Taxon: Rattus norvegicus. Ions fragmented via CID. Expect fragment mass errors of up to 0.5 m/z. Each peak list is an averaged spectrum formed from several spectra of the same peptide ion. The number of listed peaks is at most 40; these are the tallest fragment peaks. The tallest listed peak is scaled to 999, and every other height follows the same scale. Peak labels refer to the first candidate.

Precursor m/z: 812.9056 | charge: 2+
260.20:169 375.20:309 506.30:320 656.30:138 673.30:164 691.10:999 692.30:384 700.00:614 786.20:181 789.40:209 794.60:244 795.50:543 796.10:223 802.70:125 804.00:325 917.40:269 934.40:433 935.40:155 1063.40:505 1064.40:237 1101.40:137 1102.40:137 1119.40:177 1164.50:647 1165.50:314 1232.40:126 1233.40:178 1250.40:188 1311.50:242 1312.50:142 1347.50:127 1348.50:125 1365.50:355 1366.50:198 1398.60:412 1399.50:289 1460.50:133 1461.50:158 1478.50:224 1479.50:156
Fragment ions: y2 = 260.20; y3 = 375.20; y4 = 506.30; y5 = 692.30; y7 = 934.40; y8 = 1063.40; y9 = 1164.50; y10 = 1311.50; y10^2 = 656.30; y11 = 1398.60; y11^2 = 700.00; b9 = 1119.40; b10 = 1250.40; b11 = 1365.50; b12 = 1478.50; y7-17 = 917.40; b6-18 = 673.30; b9-18 = 1101.40; b9-17 = 1102.40; b10-17 = 1233.40; b11-18 = 1347.50; p-18^2 = 804.00; y7 iso1 = 935.40; y8 iso1 = 1064.40; y9 iso1 = 1165.50; y10 iso1 = 1312.50; b11 iso1 = 1366.50; y11 iso1 = 1399.50; b12 iso1 = 1479.50
Candidates, best first:
- LLSFTEQNWMDLK: 99%
Formula: C74H113N17O22S
Calculated mass: 1623.7967 Da
Share of listed intensity explained: 72%